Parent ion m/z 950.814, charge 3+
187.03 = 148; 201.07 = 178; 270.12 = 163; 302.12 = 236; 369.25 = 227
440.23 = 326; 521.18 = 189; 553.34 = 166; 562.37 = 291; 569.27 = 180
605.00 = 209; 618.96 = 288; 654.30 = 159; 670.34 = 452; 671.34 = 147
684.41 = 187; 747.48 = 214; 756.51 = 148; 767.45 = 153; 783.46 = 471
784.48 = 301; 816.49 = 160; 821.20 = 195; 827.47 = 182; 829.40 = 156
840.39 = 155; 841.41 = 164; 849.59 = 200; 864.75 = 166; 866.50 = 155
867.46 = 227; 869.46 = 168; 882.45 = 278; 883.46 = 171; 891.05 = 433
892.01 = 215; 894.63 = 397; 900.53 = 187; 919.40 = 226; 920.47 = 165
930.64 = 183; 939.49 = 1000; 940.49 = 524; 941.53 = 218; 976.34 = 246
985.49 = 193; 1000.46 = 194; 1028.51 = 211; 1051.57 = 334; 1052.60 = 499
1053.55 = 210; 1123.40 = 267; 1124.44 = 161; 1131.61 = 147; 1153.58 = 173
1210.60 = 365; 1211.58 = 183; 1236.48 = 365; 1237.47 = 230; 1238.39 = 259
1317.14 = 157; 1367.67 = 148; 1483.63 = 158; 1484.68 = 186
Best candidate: MSTGPDIHHFIMGSEGTLGVITEATIK[Label:13C(6)15N(2)]
Match confidence: confident
PTMs: a heavy SILAC label on K27; Theoretical neutral mass: 2849.4183 Da; Matched intensity: 64%; Source protein: Alkyldihydroxyacetonephosphate synthase, peroxisomal (AGPS, O00116); Taxon: Homo sapiens
Explained peaks:
m/z 201.07: b2-18
m/z 302.12: b3-18
m/z 369.25: y3
m/z 440.23: y4
m/z 562.37: b10^2+
m/z 569.27: y5
m/z 618.96: b11^2+
m/z 670.34: y6
m/z 671.34: y6 iso1
m/z 684.41: b12^2+
m/z 747.48: b14-18^2+
m/z 756.51: b14^2+
m/z 783.46: y7
m/z 784.48: y7 iso1
m/z 840.39: b16-18^2+
m/z 849.59: b16^2+
m/z 864.75: y17^2+
m/z 882.45: y8
m/z 883.46: y8 iso1
m/z 891.05: b17-18^2+
m/z 939.49: y9
m/z 940.49: y9 iso1
m/z 976.34: b9
m/z 1052.60: y10
m/z 1053.55: y10 iso1
m/z 1123.40: b10
m/z 1124.44: b10 iso1
m/z 1131.61: y21^2+
m/z 1153.58: y11
m/z 1210.60: y12
m/z 1211.58: y12 iso1
m/z 1236.48: b11
m/z 1237.47: b11 iso1
m/z 1317.14: y25^2+
m/z 1367.67: b12
m/z 1483.63: y15 or a14

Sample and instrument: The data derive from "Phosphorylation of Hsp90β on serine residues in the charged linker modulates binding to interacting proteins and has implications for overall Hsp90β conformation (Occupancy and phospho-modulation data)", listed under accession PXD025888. organism=Homo sapiens. The instrument in this experiment was Orbitrap Fusion. Expect fragment mass errors of up to 0.5 m/z.